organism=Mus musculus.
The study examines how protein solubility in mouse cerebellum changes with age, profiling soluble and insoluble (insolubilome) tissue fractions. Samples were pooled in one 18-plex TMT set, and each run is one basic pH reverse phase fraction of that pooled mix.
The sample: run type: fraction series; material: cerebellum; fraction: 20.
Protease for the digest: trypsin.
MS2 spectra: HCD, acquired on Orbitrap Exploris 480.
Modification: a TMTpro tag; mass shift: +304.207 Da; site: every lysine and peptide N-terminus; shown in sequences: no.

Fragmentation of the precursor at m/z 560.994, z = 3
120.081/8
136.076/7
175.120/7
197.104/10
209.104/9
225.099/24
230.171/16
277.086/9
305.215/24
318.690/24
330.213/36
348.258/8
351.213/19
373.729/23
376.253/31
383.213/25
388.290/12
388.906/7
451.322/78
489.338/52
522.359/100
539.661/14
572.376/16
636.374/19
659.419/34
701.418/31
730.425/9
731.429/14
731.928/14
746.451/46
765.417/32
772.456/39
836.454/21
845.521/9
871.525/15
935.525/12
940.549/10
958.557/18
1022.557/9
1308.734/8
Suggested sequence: ALM[+15.9949]EAVSHAK - 99%
Modified residues: oxidation on M3; Calculated mass: 1679.9526 Da; Explained intensity: 80%; Bonds covered: 9 of 9; Protein match: Brefeldin A-inhibited guanine nucleotide-exchange protein 2 (Arfgef2, A2A5R2); Residues: 876-885; Measured neutral mass: 1679.960 Da; Order not shown by the fragments: none
Matched peaks:
y1: 451.322
y2: 522.359
y3: 659.419
y3++: 330.213
y4: 746.451
y4++: 373.729
y5: 845.521
b1: 376.253
b2: 489.338
b3: 636.374
b4: 765.417
b5: 836.454
b6: 935.525
b7: 1022.557
b3-CH4SO: 572.376
b4-CH4SO: 701.418
b5-CH4SO: 772.456
b6-CH4SO: 871.525
b7-CH4SO: 958.557
a1: 348.258
precursor-CH4SO+++: 539.661
internal SH-CO: 197.104
internal HA: 209.104
internal SH: 225.099
internal M[+15.9949]E: 277.086
tag ion: 305.215